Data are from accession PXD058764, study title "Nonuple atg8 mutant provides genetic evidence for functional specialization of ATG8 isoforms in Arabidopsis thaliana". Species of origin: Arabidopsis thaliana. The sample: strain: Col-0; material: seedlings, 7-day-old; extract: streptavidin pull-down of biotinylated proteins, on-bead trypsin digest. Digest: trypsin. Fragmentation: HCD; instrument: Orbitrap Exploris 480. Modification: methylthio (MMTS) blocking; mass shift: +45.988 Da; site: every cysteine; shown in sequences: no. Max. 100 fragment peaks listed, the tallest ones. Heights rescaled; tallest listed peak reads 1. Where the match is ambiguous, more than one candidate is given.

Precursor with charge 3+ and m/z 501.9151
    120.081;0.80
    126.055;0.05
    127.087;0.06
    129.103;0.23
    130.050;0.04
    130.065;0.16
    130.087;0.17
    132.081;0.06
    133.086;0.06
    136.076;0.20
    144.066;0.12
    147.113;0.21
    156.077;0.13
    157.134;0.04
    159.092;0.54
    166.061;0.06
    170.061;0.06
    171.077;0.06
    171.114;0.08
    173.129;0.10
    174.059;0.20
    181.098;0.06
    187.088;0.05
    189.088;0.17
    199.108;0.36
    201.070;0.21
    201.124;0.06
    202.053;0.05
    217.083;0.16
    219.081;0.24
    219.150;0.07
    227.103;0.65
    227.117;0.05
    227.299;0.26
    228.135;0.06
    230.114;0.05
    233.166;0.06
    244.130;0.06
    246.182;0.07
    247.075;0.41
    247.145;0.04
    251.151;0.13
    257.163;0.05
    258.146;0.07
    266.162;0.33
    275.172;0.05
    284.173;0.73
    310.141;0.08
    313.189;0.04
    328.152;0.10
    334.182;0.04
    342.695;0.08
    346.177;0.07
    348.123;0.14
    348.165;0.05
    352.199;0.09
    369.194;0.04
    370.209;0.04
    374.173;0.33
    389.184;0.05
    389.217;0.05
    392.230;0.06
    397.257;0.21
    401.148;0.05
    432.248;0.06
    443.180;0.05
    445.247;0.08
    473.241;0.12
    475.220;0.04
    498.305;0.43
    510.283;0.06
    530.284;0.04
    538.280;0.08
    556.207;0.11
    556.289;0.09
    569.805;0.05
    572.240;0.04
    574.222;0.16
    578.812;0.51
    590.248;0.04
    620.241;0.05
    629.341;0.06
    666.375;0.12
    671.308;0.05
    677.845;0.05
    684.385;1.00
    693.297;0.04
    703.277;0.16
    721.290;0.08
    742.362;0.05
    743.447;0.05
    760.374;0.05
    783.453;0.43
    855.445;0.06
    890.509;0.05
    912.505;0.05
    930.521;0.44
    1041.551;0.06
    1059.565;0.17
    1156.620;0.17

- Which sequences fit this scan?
  1. MDTPEFVWTIHK	99%

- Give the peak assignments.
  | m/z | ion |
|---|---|
| 120.08 | Imm-F |
| 129.10 | y1-H2O |
| 130.09 | y1-NH3 |
| 147.11 | y1 |
| 159.09 | Imm-W |
| 171.11 | int. TP-CO |
| 181.10 | int. TP-H2O |
| 189.09 | int. DT-CO |
| 199.11 | int. TP |
| 217.08 | int. DT |
| 219.08 | a2 |
| 219.15 | int. FV-CO |
| 227.10 | int. PE |
| 247.08 | b2 |
| 247.15 | int. FV |
| 251.15 | int. IH |
| 266.16 | y2-H2O |
| 284.17 | y2 |
| 310.14 | int. TPE-H2O |
| 328.15 | int. TPE |
| 334.18 | y5-NH3^2+ |
| 342.70 | y5^2+ |
| 348.12 | b3 |
| 352.20 | int. TIH |
| 374.17 | int. PEF |
| 392.23 | y6^2+ |
| 397.26 | y3 |
| 443.18 | int. DTPE |
| 473.24 | int. PEFV |
| 475.22 | int. TPEF |
| 498.31 | y4 |
| 530.28 | y8^2+ |
| 538.28 | int. WTIH |
| 556.21 | b5-H2O |
| 569.81 | y9-H2O^2+ |
| 574.22 | b5 |
| 578.81 | y9^2+ |
| 629.34 | y10^2+ |
| 666.38 | y5-H2O |
| 677.85 | y11-H2O^2+ |
| 684.39 | y5 |
| 693.30 | a6 |
| 703.28 | b6-H2O |
| 721.29 | b6 |
| 783.45 | y6 |
| 912.51 | y7-H2O |
| 930.52 | y7 |
| 1041.55 | y8-H2O |
| 1059.57 | y8 |
| 1156.62 | y9 |

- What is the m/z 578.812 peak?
  m/z 578.812 corresponds to y9^2+, i.e. the last 9 residues (PEFVWTIHK), charge 2+.